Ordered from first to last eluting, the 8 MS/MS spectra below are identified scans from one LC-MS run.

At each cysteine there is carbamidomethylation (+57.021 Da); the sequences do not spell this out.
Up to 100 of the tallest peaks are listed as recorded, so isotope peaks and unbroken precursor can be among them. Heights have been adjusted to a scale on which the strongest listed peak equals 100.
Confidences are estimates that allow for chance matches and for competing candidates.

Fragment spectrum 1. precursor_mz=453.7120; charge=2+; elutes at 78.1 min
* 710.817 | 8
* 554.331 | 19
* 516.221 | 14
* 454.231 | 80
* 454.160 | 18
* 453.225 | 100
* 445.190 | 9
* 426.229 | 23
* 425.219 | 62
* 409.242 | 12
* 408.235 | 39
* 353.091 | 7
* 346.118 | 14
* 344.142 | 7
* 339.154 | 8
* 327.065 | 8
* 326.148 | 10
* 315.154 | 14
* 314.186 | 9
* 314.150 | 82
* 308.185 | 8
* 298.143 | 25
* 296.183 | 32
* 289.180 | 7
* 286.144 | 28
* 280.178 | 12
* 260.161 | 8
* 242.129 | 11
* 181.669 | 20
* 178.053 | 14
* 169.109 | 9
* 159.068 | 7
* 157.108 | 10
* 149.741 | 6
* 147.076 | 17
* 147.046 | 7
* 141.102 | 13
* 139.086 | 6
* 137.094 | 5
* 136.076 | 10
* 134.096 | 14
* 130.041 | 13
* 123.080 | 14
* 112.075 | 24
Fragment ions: y2 +GA at 147.08; y3 +I at 260.16; b4 at 445.19; b5 +A at 516.22
Shortlist:
  VCGQAMIGA	90%

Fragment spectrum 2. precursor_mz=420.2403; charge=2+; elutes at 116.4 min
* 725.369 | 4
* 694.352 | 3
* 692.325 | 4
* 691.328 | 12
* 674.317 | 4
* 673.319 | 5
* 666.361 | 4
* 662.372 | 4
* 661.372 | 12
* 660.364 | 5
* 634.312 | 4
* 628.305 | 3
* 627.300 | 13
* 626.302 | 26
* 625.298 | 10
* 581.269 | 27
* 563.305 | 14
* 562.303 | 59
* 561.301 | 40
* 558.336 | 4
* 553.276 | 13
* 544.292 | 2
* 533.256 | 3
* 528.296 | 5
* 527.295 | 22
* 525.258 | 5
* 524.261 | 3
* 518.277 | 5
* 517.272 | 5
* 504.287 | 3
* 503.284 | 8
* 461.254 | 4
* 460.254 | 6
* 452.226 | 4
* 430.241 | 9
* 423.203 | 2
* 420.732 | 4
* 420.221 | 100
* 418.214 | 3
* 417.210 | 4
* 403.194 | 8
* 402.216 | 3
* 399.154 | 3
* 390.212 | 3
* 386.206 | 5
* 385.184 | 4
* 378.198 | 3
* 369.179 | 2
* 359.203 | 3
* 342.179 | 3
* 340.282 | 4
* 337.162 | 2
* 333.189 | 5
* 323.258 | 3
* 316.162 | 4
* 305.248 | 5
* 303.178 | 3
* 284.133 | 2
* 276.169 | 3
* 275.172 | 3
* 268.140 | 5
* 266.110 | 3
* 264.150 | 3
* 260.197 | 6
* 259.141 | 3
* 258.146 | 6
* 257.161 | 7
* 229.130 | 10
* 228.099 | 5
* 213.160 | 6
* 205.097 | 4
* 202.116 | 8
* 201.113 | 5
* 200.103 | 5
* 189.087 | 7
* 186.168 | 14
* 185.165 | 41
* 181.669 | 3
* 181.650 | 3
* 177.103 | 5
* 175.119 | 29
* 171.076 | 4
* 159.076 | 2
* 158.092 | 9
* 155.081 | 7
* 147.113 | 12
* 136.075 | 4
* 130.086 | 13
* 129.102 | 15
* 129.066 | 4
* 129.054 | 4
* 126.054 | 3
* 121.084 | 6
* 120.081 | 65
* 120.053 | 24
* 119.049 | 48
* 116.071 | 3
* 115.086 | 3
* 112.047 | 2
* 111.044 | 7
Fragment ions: y1 +R at 175.12; y2 +T at 276.17; y3 +G at 333.19; y4 +P at 430.24; y5 +P at 527.30; y5^2 at 264.15; b2 +AG at 129.07; b3 +A at 200.10; y1-NH3 at 158.09; y2-NH3 at 259.14; y3-NH3 at 316.16; y5 iso1 at 528.30
Shortlist:
  AGALPPGTR	90%

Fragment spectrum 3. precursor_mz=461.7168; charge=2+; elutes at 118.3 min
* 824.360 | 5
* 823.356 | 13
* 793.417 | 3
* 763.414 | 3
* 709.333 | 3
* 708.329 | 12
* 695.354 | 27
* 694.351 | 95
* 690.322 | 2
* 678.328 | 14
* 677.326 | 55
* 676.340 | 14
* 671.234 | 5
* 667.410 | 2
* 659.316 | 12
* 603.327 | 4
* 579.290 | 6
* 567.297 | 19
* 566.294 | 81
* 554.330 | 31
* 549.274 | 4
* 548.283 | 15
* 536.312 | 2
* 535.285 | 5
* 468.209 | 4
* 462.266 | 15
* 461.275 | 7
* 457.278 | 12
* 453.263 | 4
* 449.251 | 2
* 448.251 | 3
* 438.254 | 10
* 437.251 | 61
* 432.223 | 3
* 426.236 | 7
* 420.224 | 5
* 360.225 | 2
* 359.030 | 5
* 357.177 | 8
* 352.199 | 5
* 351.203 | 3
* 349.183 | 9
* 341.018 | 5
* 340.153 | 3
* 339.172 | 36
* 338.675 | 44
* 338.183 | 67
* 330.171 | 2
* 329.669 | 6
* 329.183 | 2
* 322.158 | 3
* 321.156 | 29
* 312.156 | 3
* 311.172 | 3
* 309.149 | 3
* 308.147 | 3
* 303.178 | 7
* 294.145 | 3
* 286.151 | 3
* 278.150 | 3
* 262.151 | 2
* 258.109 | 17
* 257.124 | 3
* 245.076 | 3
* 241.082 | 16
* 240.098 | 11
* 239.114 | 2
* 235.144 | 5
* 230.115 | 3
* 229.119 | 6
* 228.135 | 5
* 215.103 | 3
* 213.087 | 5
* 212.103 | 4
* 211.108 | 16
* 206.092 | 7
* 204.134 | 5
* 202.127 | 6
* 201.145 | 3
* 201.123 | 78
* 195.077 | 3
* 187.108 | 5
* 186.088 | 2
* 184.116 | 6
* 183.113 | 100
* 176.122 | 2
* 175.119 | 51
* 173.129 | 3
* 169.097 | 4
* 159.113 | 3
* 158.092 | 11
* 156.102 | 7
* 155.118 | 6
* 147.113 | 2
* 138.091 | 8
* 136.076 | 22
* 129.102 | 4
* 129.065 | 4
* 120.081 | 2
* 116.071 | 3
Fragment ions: y1 +R at 175.12; y2 +Q at 303.18; y3 +E at 432.22; y4 +F at 579.29; y5 +E at 708.33; y6 +D at 823.36; b2 +VD at 215.10; y1-NH3 at 158.09; y2-NH3 at 286.15; y5-H2O at 690.32; a2 at 187.11; immonium F at 120.08; y1 iso1 at 176.12; y5 iso1 at 709.33; y6 iso1 at 824.36
Shortlist:
  VDEFEQR	90%
Likely interfering peptide: QGALPPGVGK, 2+, precursor 462.27. Ions: y1 at 147.11; b2 at 186.09; y2 at 204.13; b3 at 257.12; y4 at 360.23; y5 at 457.28; y6 at 554.33; y7 at 667.41

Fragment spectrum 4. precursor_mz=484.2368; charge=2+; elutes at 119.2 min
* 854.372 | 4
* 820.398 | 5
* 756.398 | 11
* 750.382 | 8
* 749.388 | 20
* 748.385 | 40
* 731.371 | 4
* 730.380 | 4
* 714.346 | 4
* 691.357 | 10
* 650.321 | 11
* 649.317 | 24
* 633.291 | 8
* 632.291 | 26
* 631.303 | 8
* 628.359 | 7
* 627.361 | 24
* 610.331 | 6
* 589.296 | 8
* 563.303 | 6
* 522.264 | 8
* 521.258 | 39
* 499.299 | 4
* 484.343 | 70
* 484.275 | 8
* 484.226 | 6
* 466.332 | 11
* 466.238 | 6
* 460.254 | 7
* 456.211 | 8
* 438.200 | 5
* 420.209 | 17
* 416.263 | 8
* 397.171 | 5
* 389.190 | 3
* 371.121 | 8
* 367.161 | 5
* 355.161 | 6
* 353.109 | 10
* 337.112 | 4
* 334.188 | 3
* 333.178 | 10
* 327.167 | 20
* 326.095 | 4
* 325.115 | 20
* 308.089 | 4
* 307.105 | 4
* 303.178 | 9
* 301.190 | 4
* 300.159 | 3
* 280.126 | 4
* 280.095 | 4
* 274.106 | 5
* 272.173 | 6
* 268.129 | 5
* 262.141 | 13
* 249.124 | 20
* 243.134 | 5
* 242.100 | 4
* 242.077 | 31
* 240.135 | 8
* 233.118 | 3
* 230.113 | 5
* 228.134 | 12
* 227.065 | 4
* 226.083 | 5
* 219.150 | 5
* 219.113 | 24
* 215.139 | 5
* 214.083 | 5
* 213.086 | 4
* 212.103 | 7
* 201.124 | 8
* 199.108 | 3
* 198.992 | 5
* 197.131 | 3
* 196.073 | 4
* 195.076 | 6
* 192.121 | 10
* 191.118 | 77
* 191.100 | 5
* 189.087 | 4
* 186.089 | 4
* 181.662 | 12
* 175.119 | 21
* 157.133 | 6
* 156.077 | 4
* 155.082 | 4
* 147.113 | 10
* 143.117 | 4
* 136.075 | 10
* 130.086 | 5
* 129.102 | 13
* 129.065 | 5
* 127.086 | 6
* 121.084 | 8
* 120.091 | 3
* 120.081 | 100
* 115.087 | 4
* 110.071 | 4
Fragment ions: y1 +R at 175.12; y2 +Q at 303.18; y3 +L at 416.26; y4 +M[Oxidation] at 563.30; y5 +Q at 691.36; y6 +E at 820.40; y4-CH4SO at 499.30; y5-CH4SO at 627.36; y6-CH4SO at 756.40; a2 at 249.12; immonium F at 120.08; immonium F iso1 at 121.08; y5-CH4SO iso1 at 628.36
Shortlist:
  FEQM[Oxidation]LQR	99%
Likely interfering peptide: AFVQTSADK, 2+, precursor 483.75. Ions: y1 at 147.11; b2 at 219.11; y2 at 262.14; y3 at 333.18; y4 at 420.21; y5 at 521.26; y6 at 649.32; y7 at 748.39

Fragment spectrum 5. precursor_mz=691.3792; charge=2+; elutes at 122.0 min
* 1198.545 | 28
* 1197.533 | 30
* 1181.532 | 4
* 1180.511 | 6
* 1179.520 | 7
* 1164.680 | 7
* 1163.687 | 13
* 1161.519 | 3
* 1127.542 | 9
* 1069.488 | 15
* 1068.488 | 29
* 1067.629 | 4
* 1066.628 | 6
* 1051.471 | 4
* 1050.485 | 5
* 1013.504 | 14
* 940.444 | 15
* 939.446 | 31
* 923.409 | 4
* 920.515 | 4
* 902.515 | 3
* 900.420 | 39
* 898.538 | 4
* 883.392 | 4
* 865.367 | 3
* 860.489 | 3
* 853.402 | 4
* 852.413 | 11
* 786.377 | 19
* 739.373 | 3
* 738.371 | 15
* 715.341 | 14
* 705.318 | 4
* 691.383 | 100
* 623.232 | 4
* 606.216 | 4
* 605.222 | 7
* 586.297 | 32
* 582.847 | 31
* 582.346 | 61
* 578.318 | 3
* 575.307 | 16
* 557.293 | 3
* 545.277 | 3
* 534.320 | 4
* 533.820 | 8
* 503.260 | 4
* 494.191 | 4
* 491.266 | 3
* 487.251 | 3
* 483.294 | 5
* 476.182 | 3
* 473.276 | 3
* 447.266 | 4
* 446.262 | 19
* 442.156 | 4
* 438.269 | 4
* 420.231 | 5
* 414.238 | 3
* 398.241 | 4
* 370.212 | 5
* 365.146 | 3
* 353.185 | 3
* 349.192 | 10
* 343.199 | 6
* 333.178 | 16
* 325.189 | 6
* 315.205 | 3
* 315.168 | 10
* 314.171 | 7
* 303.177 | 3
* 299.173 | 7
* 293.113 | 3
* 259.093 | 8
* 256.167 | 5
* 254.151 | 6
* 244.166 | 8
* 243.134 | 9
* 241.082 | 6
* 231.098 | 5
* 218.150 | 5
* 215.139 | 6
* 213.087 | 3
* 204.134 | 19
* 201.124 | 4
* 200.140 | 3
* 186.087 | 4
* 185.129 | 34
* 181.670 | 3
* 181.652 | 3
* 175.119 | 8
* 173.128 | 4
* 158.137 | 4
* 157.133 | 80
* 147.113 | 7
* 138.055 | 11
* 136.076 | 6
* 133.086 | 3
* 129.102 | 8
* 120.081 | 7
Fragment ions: y1 +K at 147.11; y2 +P at 244.17; y3 +A at 315.21; y5 +GT at 473.28; y10 at 898.54; y12 +PA at 1066.63; y12^2 at 533.82; y13 +P at 1163.69; y13^2 at 582.35; y1-H2O at 129.10; y4-H2O at 398.24; b11-CH4SO at 902.52; precursor^2 at 691.38; y12^2 iso1 at 534.32; y13^2 iso1 at 582.85; y12 iso1 at 1067.63; y13 iso1 at 1164.68
Shortlist:
  AM[Oxidation]PPAGGVVLGTAPK	90%
Likely interfering peptide: ALEESNYELEGK, 2+, precursor 691.33. Ions: b2 at 185.13; y2 at 204.13; b3 at 314.17; y3 at 333.18; y4 at 446.26; y5 at 575.31; y6 at 738.37; y7 at 852.41; y8 at 939.45; y9 at 1068.49; y10 at 1197.53

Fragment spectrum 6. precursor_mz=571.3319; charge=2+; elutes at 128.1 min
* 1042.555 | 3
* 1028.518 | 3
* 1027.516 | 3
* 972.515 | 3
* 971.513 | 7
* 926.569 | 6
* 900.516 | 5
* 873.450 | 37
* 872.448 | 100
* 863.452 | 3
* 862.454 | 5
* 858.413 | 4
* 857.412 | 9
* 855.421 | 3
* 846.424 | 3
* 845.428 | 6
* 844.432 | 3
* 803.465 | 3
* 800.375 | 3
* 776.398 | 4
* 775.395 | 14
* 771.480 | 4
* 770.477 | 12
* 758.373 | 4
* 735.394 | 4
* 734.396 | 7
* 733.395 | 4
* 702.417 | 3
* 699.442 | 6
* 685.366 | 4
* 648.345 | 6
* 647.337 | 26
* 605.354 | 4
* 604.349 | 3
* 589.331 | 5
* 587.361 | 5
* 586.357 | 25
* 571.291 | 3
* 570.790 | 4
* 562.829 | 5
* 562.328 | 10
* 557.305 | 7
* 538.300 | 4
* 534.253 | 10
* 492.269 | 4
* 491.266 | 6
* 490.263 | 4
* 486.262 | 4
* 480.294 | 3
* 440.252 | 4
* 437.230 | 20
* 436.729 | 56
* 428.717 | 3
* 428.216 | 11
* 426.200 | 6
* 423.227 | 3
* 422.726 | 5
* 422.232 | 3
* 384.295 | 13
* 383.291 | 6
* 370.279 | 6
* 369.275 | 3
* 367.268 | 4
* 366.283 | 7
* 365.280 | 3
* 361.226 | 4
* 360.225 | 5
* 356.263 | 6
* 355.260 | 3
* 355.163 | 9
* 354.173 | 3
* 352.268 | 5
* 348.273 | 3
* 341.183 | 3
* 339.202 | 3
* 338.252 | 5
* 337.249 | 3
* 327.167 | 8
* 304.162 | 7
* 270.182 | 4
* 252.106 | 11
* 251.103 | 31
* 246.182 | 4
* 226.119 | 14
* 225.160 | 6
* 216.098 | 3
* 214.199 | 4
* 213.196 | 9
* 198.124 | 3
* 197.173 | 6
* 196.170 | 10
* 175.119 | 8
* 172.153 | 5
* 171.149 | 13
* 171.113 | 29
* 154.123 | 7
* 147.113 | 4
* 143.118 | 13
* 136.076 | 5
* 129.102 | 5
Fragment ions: y1 +K at 147.11; y2 +V at 246.18; y6 at 586.36; y7 +L at 699.44; y8 +A at 770.48; y10 +GV at 926.57; b2 +QS at 216.10; y1-H2O at 129.10; b4-NH3 at 355.16; b5-NH3 at 426.20; b6-H2O at 538.30; precursor-H2O^2 at 562.33; precursor-H2O^2 iso1 at 562.83; y6 iso1 at 587.36; y8 iso1 at 771.48
Shortlist:
  QSGVALPGSVVK	90%
Likely interfering peptide: DYQELMNVK, 2+, precursor 570.27. Ions: y3 at 360.23; y4 at 491.27; y5 at 604.35; y6 at 733.40

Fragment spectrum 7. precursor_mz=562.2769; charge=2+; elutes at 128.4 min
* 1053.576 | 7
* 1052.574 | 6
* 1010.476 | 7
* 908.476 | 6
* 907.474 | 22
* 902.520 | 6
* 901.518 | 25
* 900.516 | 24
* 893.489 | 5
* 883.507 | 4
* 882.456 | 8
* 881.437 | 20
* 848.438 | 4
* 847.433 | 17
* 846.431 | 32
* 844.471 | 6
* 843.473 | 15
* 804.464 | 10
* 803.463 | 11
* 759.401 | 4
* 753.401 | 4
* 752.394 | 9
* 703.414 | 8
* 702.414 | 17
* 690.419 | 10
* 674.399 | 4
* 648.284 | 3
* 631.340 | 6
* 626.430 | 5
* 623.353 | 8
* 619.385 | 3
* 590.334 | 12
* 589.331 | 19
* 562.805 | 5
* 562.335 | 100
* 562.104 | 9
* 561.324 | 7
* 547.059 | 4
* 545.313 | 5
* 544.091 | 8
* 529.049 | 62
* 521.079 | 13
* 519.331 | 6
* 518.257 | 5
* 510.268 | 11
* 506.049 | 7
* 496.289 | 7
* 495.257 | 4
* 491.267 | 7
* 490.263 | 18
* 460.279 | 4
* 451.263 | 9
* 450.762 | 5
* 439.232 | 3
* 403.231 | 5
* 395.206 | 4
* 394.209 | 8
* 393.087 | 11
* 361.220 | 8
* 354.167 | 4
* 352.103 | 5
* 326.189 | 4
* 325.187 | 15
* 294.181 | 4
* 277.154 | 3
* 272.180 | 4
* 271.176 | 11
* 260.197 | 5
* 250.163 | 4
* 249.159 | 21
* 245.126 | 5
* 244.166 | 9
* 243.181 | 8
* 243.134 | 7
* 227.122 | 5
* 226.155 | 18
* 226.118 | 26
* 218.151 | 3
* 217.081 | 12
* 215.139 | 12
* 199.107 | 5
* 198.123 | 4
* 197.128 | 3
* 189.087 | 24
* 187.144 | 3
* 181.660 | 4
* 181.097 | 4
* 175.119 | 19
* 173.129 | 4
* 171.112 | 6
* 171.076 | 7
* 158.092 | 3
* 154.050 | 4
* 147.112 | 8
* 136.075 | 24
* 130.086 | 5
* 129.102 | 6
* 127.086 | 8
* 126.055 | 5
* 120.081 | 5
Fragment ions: y1 +K at 147.11; y2 +L at 260.20; y5 +M[Oxidation]VL at 619.39; y6 +A at 690.42; y8 +GC at 907.47; b2 +SE at 217.08; y1-H2O at 129.10; y1-NH3 at 130.09; y8-CH4SO at 843.47; a2 at 189.09; y8-CH4SO iso1 at 844.47; y8 iso1 at 908.48
Shortlist:
  SEGCAM[Oxidation]VLLK	90%

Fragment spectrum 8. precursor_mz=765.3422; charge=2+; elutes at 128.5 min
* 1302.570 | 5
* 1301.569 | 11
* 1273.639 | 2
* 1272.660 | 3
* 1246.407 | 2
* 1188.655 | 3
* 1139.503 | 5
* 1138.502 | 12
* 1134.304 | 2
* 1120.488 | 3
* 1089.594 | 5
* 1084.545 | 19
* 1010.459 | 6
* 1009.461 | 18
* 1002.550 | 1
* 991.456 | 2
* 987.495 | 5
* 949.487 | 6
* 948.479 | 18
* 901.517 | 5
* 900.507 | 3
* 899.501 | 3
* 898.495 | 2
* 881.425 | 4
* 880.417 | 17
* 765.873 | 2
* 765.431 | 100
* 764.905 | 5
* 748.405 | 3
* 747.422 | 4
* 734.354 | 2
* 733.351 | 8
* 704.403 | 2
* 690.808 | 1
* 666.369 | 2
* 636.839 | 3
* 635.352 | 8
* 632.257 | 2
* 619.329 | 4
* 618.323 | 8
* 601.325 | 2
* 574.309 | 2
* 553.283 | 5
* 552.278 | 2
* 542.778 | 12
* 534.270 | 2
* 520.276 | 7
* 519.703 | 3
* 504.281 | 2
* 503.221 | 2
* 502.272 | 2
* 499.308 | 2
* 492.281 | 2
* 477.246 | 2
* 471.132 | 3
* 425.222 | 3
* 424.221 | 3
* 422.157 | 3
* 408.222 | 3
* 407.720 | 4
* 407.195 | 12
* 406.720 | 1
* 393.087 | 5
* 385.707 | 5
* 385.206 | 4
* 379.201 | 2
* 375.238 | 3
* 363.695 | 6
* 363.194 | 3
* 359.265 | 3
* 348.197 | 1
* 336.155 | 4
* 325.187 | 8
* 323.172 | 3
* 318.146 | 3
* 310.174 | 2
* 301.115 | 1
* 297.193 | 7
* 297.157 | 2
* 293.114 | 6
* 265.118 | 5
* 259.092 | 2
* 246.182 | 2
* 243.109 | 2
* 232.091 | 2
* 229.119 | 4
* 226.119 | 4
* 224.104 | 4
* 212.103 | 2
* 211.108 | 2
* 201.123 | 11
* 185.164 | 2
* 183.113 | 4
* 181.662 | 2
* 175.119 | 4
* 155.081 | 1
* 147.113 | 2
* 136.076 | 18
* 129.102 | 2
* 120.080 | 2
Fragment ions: y1 +R at 175.12; y3 +SL at 375.24; y4 +E at 504.28; y5 +N at 618.32; y6 +D at 733.35; y7 +F at 880.42; y8 +E at 1009.46; y9 +E at 1138.50; y10 +Y at 1301.57; b2 +EV at 229.12; y8-H2O at 991.46; y9-H2O at 1120.49; b2-H2O at 211.11; b4-H2O at 503.22; b5-H2O at 632.26; a2 at 201.12; internal-YEE at 422.16; immonium F at 120.08; immonium Y at 136.08; y5 iso1 at 619.33; y6 iso1 at 734.35; y7 iso1 at 881.43; y8 iso1 at 1010.46; y9 iso1 at 1139.50; y10 iso1 at 1302.57
Shortlist:
  EVYEEFDNESLR	99%

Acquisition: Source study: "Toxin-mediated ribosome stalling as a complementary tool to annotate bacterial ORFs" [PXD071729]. The sample originates from Mycobacterium tuberculosis H37Rv. The peptides come from proteins digested with trypsin. Tandem mass spectra were obtained on Orbitrap Eclipse.